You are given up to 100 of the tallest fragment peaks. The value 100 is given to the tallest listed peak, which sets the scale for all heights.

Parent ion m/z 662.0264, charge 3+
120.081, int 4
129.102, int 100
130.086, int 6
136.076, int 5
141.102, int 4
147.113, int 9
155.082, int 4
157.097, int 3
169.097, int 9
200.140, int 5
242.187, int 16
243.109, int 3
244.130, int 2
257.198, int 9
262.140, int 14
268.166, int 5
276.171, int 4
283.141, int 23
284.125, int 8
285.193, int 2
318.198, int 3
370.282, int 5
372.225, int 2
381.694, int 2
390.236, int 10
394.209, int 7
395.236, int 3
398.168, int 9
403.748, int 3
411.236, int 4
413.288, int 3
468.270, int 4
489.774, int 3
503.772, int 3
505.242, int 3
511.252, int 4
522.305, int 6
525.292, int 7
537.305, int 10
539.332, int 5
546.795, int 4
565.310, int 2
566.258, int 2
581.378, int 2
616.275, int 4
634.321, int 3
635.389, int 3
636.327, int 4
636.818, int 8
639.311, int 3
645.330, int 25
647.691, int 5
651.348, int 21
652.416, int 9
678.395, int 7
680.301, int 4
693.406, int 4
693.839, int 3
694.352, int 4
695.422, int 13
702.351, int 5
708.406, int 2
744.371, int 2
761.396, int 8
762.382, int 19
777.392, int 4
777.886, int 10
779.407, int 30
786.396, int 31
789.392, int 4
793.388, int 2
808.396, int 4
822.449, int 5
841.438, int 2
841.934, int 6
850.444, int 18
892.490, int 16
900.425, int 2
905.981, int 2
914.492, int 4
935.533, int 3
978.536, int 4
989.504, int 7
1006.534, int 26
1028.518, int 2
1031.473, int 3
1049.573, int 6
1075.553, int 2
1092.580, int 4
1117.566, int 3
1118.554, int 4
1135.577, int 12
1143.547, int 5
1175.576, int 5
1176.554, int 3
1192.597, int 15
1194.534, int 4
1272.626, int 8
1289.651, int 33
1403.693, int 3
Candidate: unknown
Observed mass: 1983.057 Da

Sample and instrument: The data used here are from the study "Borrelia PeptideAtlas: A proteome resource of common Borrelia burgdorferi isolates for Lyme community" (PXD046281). The sample analysed here came from Borreliella burgdorferi. Experimental condition: run type: fraction series; strain: B31-5A4; extract: total proteome, high pH reversed-phase fractionation; fraction: fraction 14.